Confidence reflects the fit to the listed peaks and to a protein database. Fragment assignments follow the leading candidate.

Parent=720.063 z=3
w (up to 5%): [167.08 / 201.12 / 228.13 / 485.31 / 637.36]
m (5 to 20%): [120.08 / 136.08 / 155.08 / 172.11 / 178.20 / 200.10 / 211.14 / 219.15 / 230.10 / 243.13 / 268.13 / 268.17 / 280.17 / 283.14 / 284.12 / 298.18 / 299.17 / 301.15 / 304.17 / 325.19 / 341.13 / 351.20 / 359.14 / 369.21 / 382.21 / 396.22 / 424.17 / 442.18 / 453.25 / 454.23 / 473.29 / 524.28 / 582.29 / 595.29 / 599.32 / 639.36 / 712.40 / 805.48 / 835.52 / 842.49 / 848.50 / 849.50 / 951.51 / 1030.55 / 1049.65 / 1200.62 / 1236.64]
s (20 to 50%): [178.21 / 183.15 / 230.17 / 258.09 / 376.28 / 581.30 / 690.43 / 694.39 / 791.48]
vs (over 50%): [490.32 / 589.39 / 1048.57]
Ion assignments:
  172.11 a2+
  183.15 int LP-CO
  200.10 b2+
  201.12 int IS
  211.14 int LP
  230.10 int PC[Carbamidomethyl]-CO
  230.17 cleaved tag
  258.09 int PC[Carbamidomethyl]
  268.17 int GLP
  280.17 int PIS-H2O
  283.14 b3-H2O+
  284.12 b3-NH3+
  298.18 int PIS
  299.17 int LGAG
  301.15 b3+
  341.13 int TPC[Carbamidomethyl]-H2O
  359.14 int TPC[Carbamidomethyl]
  376.28 y1+
  396.22 b4-H2O+
  453.25 b5-H2O+
  454.23 b5-NH3+
  473.29 y2-NH3+
  490.32 y2+
  524.28 b6-H2O+
  581.30 b7-H2O+
  582.29 b7-NH3+
  589.39 y3+
  599.32 b7+
  690.43 y4+
  694.39 b8-H2O+
  712.40 b8+
  791.48 y5+
  951.51 y6+
  1030.55 y7-H2O+
  1048.57 y7+
  1236.64 y9+
Potential peptides:
- QATLGAGLPISTPC[Carbamidomethyl]TTVNK[TMT6plex] [99%]
Molecular formula: C90[13C]4H161N24[15N]O30S | Theoretical neutral mass: 2157.1666 Da | Cleavages seen: 12 of 18 | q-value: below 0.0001 | Source protein: Acetyl-CoA acetyltransferase, mitochondrial (Acat1, Q8QZT1) | Position in protein: 103-121 | Organism: Mus musculus | Observed mass: 2157.167 Da

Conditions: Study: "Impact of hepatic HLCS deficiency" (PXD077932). Biological source: Mus musculus. Experimental condition: run type: fraction series; material: liver; genotype: Hlcs floxed; time: 24 h fasted; tmt mix: eGFP-injected control and iCre-injected Hlcs liver knockout; fraction: 13. Proteins were cut into peptides with trypsin. Instrument and fragmentation method: Orbitrap Fusion Lumos, HCD.